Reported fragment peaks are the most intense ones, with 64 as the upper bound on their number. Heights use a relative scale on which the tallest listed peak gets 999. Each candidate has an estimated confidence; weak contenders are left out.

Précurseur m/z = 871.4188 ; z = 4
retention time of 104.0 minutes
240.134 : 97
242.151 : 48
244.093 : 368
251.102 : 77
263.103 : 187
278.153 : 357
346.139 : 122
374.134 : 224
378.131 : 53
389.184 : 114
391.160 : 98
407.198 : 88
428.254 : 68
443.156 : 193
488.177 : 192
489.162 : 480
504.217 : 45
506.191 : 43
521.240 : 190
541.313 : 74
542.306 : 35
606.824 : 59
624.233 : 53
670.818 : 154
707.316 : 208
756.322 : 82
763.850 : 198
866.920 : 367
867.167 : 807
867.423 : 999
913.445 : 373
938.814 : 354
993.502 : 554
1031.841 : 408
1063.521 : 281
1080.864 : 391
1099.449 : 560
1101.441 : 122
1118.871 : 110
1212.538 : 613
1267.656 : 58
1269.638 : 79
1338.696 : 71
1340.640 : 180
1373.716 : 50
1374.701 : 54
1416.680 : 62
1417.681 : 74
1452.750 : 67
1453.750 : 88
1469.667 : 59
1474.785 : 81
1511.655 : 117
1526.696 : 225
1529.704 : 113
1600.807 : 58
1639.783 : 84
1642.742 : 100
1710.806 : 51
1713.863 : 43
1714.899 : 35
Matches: {"QDFDYTNEYRLTILALGEKLNDYWNEMK": "99%"}
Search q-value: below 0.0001; Protein's organism: Mus musculus; Measured neutral mass: 3481.646 Da; Residues whose order the peaks leave open: T6-L14, N21-Y23, M27-K28
Explained peaks: {"y(2)": 278.153, "y(3)": 407.198, "y(4)": 521.240, "y(5)": 707.316, "y(8)": 1099.449, "y(9)": 1212.538, "y(10)": 1340.640, "y(10)^2+": 670.818, "y(11)": 1469.667, "y(12)": 1526.696, "y(12)^2+": 763.850, "y(13)": 1639.783, "y(14)": 1710.806, "y(23)^3+": 938.814, "y(27)^3+": 1118.871, "b(2)": 244.093, "b(3)": 391.160, "b(4)": 506.191, "y(3)-18": 389.184, "y(4)-17": 504.217, "b(3)-17": 374.134, "b(4)-18": 488.177, "b(4)-17": 489.162, "b(13)-17": 1642.742, "b(15)-18^2+": 913.445, "b(18)-17^2+": 1063.521, "parent-18^4+": 866.920, "parent-17^4+": 867.167, "int(ALG)": 242.151, "int(DF)": 263.103, "int(DFD)": 378.131, "int(LGEK)": 428.254, "parent-17^4+ M+1": 867.423}

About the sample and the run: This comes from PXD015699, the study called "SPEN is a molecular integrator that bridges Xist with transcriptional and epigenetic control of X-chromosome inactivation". Species sampled: Mus musculus. Proteins were cut into peptides with trypsin. Precursors were fragmented using HCD; instrument: Q Exactive HF-X.